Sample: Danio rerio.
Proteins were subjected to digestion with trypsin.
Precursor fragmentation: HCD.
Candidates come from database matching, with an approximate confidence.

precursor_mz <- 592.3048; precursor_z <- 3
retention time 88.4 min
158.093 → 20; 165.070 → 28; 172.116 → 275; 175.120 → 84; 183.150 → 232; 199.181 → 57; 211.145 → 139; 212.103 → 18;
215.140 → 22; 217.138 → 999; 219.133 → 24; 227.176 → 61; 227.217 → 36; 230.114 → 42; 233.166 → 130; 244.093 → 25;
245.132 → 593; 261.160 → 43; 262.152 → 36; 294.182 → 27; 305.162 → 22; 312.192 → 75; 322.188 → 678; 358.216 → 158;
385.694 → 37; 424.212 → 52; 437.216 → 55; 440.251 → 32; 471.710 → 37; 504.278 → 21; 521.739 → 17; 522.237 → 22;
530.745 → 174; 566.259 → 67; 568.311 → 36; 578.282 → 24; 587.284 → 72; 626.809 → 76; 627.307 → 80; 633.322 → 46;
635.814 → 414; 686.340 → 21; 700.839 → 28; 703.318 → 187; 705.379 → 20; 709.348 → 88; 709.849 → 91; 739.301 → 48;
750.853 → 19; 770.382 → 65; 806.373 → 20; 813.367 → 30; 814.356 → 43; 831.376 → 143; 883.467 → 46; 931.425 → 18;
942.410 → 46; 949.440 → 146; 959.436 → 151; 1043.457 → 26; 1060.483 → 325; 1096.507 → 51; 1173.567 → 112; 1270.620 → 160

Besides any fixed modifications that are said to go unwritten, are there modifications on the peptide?
No, none to report.

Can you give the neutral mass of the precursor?
1773.893 Da. Working: subtract the proton mass 1.00728 from the m/z, then multiply by 3.

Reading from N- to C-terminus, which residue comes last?
Arginine, written R.

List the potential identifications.
MLLFPLTQQHEDFR (0.99)

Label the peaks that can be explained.
y1-NH3 at 158.09, y1 at 175.12, int(PL-CO) at 183.15, int(LL-CO) at 199.18, int(PL) at 211.15, int(TQ-H2O) at 212.10, int(LT) at 215.14, a2 at 217.14, int(LL) at 227.18, int(TQ) at 230.11, int(LF-CO) at 233.17, b2 at 245.13, int(LF) at 261.16, int(PLT-H2O) at 294.18, y2-NH3 at 305.16, int(PLT) at 312.19, y2 at 322.19, b3 at 358.22, y3 at 437.22, int(PLTQ) at 440.25, y7-NH3^2 at 471.71, y8-H2O^2 at 521.74, y8-NH3^2 at 522.24, y8^2 at 530.75, y4 at 566.26, int(PLTQQ) at 568.31, y9-H2O^2 at 578.28, y9^2 at 587.28, y10-H2O^2 at 626.81, y10-NH3^2 at 627.31, y10^2 at 635.81, y11-NH3^2 at 700.84, y5 at 703.32, y11^2 at 709.35, y11^2 isotope at 709.85, y6-H2O at 813.37, y6-NH3 at 814.36, y6 at 831.38, y7-NH3 at 942.41, y7 at 959.44, y8-NH3 at 1043.46, y8 at 1060.48, y9 at 1173.57, y10 at 1270.62
Looks chimeric with: M[+15.9949]QEMEEVLHELESR, charge 3, m/z 592.60; its peaks: y2 at 262.15, y4 at 504.28, y5 at 633.32, y6 at 770.38, y7 at 883.47